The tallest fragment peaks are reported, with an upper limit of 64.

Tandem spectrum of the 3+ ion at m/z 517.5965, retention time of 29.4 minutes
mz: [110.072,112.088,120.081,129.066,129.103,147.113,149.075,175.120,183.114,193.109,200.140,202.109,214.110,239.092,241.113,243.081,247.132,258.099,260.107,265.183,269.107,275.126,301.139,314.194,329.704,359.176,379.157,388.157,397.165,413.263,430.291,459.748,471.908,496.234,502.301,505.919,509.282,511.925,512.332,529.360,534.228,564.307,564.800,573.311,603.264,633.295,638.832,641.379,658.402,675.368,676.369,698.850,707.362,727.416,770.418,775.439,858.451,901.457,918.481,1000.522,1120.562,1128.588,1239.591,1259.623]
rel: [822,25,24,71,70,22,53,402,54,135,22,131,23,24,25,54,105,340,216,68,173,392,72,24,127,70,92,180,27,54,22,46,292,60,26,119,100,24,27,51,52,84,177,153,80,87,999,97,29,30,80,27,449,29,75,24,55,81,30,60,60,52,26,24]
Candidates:
1. HHMQVMEEVVRR	very strong
Formula: C64H107N23O18S2
Mass error: +4.6 ppm
Intensity explained: 77%
Bond coverage: 9 of 11
Protein match: Beta-glucuronidase (GUSB, P08236)
Location: 425-436
Protein's organism: Homo sapiens
Neutral mass: 1549.768 Da
Fragment assignments:
| m/z | ion |
|---|---|
| 110.072 | Imm-H |
| 112.088 | Imm-R-NH3 |
| 175.120 | y1 |
| 241.113 | int HM-CO |
| 247.132 | a2 |
| 260.107 | int MQ |
| 265.183 | y4^2 |
| 269.107 | int HM |
| 275.126 | b2 |
| 314.194 | y2-NH3 |
| 329.704 | y5^2 |
| 359.176 | int MQV |
| 388.157 | b3-H2O |
| 397.165 | int HMQ |
| 413.263 | y3-NH3 |
| 430.291 | y3 |
| 459.748 | y7^2 |
| 471.908 | y11^3 |
| 496.234 | int HMQV |
| 509.282 | y8^2 |
| 511.925 | parent-NH3^3 |
| 512.332 | y4-NH3 |
| 529.360 | y4 |
| 534.228 | b4 |
| 564.307 | y9-H2O^2 |
| 564.800 | y9-NH3^2 |
| 573.311 | y9^2 |
| 633.295 | b5 |
| 638.832 | y10^2 |
| 641.379 | y5-NH3 |
| 658.402 | y5 |
| 698.850 | y11-NH3^2 |
| 707.362 | y11^2 |
| 770.418 | y6-NH3 |
| 901.457 | y7-NH3 |
| 918.481 | y7 |
| 1000.522 | y8-NH3 |
| 1128.588 | y9-NH3 |
| 1259.623 | y10-NH3 |

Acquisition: The sample was obtained from Homo sapiens. Fragmentation was done with HCD.